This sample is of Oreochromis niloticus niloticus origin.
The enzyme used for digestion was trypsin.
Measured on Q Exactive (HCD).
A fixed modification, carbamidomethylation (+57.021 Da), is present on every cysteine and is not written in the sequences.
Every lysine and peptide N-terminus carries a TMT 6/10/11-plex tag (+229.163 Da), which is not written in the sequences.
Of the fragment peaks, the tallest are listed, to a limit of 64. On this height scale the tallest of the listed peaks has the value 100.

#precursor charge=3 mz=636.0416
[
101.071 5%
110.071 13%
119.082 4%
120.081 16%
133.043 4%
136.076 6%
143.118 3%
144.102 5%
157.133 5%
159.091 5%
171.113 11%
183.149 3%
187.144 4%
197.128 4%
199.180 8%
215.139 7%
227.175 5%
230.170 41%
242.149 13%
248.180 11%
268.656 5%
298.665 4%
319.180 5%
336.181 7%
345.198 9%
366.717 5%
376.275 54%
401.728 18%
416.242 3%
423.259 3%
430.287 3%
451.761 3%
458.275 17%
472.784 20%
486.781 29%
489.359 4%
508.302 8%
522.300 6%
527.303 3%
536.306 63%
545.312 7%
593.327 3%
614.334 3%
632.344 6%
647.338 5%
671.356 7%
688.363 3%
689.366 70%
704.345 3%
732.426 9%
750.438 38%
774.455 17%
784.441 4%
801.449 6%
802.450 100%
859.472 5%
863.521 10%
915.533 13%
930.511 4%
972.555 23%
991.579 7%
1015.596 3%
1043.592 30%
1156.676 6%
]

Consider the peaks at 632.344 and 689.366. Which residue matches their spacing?
Observed 57.022, residue mass 57.021, matched to glycine (G).

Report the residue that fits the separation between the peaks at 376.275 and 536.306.
The interval measures 160.031 and matches cysteine (C) with carbamidomethylation, residue mass 160.031.

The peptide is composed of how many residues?
It has 14 residues.

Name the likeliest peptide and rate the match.
DISSGLIGALLTCK 99%

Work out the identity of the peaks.
ion	m/z
immonium C(cam)	133.043
internal GL-28	143.118
internal GL	171.113
internal LT-28	187.144
internal LT-18	197.128
internal LI-28	199.180
internal LT	215.139
internal LI	227.175
cleaved tag	230.170
internal IGA	242.149
y2^2	268.656
y3^2	319.180
b1	345.198
y4-18^2	366.717
y1	376.275
y5-18^2	423.259
a2	430.287
b3-18	527.303
y2	536.306
b3	545.312
b4-18	614.334
b4	632.344
b5-18	671.356
b5	689.366
y4-18	732.426
y4	750.438
a6	774.455
b6-18	784.441
b6	802.450
y5	863.521
b7	915.533
b8	972.555
y7	991.579
a9	1015.596
b9	1043.592
b10	1156.676

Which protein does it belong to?
ferroxidase (HEPH, A0A669DZG7), residues 163 to 176.